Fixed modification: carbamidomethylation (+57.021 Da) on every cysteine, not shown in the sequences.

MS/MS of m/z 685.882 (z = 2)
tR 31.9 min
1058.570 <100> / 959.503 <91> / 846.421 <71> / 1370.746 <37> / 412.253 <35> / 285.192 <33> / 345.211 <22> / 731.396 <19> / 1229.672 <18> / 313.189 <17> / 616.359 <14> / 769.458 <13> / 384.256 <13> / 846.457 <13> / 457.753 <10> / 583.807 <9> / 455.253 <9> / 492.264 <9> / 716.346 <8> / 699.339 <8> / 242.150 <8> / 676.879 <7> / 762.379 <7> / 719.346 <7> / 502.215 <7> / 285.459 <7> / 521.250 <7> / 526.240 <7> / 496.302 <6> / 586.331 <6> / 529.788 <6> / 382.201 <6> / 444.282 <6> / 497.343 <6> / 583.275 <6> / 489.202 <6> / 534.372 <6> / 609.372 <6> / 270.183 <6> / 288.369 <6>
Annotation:
- y_3 +TPK, 345.21
- y_4 +V, 444.28
- y_6 +TA, 616.36
- y_7 +D, 731.40
- y_8 +D, 846.42
- y_9 +I, 959.50
- y_10 +V, 1058.57
- y_10 2+, 529.79
- y_11 2+ +I, 586.33
- b_4, 313.19
- b_5 +V, 412.25
- a_4, 285.19
- p-H2O 2+, 676.88
- p, 1370.75
- internal AGI, 242.15
Proposed sequence: AAGIVIDDTAVTPK, 99%
Elemental formula: C60H103N15O21; Explained intensity: 70%; Backbone bonds with an ion: 8 of 13; Organism: Brucella abortus; Neutral mass: 1369.749 Da

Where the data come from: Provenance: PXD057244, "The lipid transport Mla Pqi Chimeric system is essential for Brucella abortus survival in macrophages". Sample from Brucella abortus. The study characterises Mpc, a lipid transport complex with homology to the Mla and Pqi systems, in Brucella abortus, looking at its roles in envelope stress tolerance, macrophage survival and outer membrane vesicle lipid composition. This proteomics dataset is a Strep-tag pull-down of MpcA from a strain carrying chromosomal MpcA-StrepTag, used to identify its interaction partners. Enzymatic digestion was performed using trypsin. Note that the instrument was timsTOF Pro.